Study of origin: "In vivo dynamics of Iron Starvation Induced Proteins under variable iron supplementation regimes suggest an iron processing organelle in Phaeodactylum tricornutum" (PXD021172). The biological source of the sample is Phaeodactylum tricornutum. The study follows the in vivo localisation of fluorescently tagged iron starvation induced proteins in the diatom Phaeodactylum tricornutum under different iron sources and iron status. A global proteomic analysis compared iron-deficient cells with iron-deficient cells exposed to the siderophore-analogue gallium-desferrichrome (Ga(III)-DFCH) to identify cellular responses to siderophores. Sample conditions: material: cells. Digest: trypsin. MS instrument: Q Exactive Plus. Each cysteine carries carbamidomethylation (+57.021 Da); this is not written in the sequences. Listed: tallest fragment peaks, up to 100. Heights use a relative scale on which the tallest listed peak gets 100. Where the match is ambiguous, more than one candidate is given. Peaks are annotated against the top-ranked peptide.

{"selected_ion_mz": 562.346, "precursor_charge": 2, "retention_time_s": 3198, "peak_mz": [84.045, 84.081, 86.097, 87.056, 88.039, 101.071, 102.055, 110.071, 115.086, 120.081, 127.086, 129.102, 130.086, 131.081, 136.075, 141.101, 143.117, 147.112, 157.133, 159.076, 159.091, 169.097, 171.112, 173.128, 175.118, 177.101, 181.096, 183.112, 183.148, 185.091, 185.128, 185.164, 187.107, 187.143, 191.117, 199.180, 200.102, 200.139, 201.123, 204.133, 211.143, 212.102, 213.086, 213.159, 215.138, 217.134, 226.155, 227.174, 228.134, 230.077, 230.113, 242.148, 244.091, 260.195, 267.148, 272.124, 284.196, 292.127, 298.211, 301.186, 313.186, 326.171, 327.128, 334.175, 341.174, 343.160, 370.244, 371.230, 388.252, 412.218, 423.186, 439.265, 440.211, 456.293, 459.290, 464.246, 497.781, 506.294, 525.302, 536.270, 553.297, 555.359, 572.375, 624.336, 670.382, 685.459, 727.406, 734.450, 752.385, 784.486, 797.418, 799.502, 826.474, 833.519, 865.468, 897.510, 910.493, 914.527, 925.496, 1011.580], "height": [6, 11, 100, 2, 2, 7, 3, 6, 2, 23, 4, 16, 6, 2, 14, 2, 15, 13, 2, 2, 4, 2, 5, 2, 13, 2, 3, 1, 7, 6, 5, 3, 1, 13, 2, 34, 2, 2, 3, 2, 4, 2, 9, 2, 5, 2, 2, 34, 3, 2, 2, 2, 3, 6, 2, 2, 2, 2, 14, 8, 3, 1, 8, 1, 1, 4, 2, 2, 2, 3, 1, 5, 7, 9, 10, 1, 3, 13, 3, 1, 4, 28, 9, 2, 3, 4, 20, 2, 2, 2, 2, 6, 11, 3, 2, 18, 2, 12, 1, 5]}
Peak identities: 175.118 is y1 +R, 456.293 is y4 +PAL, 555.359 is y5 +V, 670.382 is y6 +D, 727.406 is y7 +G, 826.474 is y8 +V, 897.510 is y9 +A, 227.174 is b2 +LL, 298.211 is b3 +A, 439.265 is y4-NH3, 199.180 is a2, 141.101 is PA-CO internal, 143.117 is AV-CO internal, 157.133 is LA-CO internal, 169.097 is PA internal, 171.112 is AV internal, 185.128 is LA internal, 228.134 is AVG internal, 272.124 is VGD internal, 284.196 is LAV internal, 343.160 is AVGD internal, 86.097 is immonium L/I, 88.039 is immonium D
Proposed peptide: LLAVGDVPALR
Match probability: 0.99
Molecular formula: C51H90N14O14; Bonds covered: 7 of 10; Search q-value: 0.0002; Source protein: TNase-like domain-containing protein (PHATRDRAFT_50440, B7GE46); Protein's organism: Phaeodactylum tricornutum; Neutral mass: 1122.677 Da; Stretches of unproven order: P8-L10